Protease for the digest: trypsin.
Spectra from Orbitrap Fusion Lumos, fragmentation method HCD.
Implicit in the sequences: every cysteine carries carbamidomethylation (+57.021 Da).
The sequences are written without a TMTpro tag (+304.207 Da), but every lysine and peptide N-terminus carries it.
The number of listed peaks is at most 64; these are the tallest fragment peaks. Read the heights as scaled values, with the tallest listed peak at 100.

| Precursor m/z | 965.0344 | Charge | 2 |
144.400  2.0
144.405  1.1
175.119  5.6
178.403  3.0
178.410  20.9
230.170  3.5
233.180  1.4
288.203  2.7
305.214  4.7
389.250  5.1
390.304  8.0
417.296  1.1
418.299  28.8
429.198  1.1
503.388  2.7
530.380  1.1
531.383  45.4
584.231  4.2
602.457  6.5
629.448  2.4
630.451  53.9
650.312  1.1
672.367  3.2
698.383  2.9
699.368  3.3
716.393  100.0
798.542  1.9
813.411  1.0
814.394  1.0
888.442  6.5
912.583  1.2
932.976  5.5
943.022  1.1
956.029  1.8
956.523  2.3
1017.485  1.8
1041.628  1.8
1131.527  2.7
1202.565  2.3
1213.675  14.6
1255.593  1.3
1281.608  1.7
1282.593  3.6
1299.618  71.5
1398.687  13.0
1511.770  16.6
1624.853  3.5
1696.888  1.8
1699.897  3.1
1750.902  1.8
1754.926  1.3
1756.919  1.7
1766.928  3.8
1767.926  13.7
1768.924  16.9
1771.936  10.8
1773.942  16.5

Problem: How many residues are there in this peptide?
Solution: 15 residues in total.

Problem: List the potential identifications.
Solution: LLVPANEGDPTETLR
Certainty: almost certain, 99%
Other contenders: none in contention

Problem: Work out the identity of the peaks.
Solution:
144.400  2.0 [?]
144.405  1.1 [?]
175.119  5.6 [y1]
178.403  3.0 [?]
178.410  20.9 [?]
230.170  3.5 [?]
233.180  1.4 [?]
288.203  2.7 [y2]
305.214  4.7 [tag ion]
389.250  5.1 [y3]
390.304  8.0 [a1]
417.296  1.1 [?]
418.299  28.8 [b1]
429.198  1.1 [int. PTET]
503.388  2.7 [a2]
530.380  1.1 [?]
531.383  45.4 [b2]
584.231  4.2 [int. PANEGD]
602.457  6.5 [a3]
629.448  2.4 [?]
630.451  53.9 [b3]
650.312  1.1 [y12²⁺]
672.367  3.2 [?]
698.383  2.9 [y6-H2O]
699.368  3.3 [y6-NH3]
716.393  100.0 [y6]
798.542  1.9 [b5]
813.411  1.0 [y7-H2O]
814.394  1.0 [y7-NH3]
888.442  6.5 [y8]
912.583  1.2 [b6]
932.976  5.5 [?]
943.022  1.1 [?]
956.029  1.8 [precursor-H2O²⁺]
956.523  2.3 [precursor-NH3²⁺]
1017.485  1.8 [y9]
1041.628  1.8 [b7]
1131.527  2.7 [y10]
1202.565  2.3 [y11]
1213.675  14.6 [b9]
1255.593  1.3 [?]
1281.608  1.7 [y12-H2O]
1282.593  3.6 [y12-NH3]
1299.618  71.5 [y12]
1398.687  13.0 [y13]
1511.770  16.6 [y14]
1624.853  3.5 [?]
1696.888  1.8 [?]
1699.897  3.1 [?]
1750.902  1.8 [?]
1754.926  1.3 [?]
1756.919  1.7 [?]
1766.928  3.8 [?]
1767.926  13.7 [?]
1768.924  16.9 [?]
1771.936  10.8 [?]
1773.942  16.5 [?]

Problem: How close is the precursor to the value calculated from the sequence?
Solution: Calculation gives m/z 965.0342, hence an error of +0.2 ppm.

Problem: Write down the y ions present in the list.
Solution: y1, y2, y3, y6, y8, y9, y10, y11, y12, y13 and y14.